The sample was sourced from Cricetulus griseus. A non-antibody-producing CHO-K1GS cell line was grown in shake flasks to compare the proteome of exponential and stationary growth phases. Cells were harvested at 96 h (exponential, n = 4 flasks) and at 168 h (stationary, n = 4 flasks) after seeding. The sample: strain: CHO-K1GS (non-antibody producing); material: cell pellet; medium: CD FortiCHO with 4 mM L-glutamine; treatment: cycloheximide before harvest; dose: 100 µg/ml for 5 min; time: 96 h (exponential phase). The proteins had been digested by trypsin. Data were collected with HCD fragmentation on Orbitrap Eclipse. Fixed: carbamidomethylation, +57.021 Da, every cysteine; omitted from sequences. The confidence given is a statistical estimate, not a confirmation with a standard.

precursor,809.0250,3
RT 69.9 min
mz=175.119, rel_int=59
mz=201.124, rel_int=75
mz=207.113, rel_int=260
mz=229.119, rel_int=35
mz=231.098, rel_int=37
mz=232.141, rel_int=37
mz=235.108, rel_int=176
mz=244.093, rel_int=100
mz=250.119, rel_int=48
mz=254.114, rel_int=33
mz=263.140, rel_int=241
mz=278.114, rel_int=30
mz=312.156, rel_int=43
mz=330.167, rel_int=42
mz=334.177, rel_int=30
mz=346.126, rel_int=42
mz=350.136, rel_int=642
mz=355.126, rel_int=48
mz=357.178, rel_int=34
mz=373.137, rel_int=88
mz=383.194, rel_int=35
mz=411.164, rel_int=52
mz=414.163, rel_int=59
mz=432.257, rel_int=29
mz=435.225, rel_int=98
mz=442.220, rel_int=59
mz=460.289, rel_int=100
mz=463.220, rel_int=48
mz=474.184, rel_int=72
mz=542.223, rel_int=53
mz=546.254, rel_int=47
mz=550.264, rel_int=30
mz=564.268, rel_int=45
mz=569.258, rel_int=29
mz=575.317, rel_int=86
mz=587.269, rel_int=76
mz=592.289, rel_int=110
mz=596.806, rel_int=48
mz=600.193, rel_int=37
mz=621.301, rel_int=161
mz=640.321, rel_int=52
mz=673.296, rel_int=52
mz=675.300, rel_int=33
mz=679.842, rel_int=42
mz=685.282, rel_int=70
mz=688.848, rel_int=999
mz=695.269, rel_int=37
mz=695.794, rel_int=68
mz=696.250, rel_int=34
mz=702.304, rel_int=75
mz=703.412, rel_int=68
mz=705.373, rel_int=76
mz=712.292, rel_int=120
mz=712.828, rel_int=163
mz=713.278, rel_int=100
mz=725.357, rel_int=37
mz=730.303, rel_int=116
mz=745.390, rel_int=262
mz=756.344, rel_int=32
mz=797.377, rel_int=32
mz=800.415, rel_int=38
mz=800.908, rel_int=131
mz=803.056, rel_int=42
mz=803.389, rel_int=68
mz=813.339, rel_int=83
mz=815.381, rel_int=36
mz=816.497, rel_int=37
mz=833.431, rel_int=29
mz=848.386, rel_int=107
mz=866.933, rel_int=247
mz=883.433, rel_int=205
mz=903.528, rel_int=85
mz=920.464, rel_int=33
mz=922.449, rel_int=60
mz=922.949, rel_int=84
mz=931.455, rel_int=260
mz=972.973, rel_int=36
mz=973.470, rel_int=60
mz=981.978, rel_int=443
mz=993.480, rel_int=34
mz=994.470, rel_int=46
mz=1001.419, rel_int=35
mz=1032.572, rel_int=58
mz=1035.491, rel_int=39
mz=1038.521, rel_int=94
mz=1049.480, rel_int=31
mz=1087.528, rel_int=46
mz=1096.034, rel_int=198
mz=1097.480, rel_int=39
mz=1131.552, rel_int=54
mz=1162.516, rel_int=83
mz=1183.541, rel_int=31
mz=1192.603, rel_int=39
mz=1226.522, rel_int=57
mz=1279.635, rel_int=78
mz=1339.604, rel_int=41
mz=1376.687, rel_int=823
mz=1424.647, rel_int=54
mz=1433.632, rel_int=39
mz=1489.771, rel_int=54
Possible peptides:
- ENGSDNLPSSPGSGDQPLSDHAPF - high
Precursor error: +2.7 ppm; Share of listed intensity explained: 17%; Cleavages seen: 9 of 23; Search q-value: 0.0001; From protein: Tumor protein D52-like 2 (Tpd52l2, A0A8C2MLR7); Position in protein: 206-229; Protein's organism: Cricetulus griseus; Measured neutral mass: 2424.053 Da
Ion assignments: 263.14 (y2), 334.18 (y3), 673.30 (y6), 883.43 (y8), 442.22 (y8^2+), 1183.54 (y11), 1424.65 (y14), 712.83 (y14^2+), 756.34 (y15^2+), 848.39 (y17^2+), 244.09 (b2), 730.30 (b7), 1001.42 (b10), 993.48 (y9-18), 994.47 (y9-17), 600.19 (b6-17), 712.29 (b7-18), 713.28 (b7-17), 702.30 (a7)
Another precursor seems to contribute: YADLTEDQLPSCESLKDTIAR, charge 3, m/z 809.06; its peaks: 175.12 (y1), 235.11 (b2), 350.14 (b3), 460.29 (y4), 463.22 (b4), 564.27 (b5), 575.32 (y5), 703.41 (y6), 816.50 (y7), 903.53 (y8), 1032.57 (y9), 1049.48 (b9), 1192.60 (y10), 1279.64 (y11), 1376.69 (y12), 1489.77 (y13)